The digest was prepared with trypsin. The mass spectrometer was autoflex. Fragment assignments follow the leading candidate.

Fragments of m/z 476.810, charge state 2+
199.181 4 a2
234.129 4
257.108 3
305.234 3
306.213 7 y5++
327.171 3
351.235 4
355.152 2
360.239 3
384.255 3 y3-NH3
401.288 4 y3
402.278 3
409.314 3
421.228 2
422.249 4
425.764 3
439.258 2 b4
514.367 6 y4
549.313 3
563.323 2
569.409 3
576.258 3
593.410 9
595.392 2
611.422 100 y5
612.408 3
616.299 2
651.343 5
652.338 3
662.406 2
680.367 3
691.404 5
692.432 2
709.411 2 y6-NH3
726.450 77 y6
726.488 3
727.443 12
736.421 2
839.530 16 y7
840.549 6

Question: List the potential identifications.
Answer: LIDPLLLR
P(correct): 99%
Other possibilities: none in contention

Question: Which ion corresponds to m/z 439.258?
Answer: Ion: b4. m/z: 439.258. Corresponds to the first 4 residues (LIDP), charge 1+.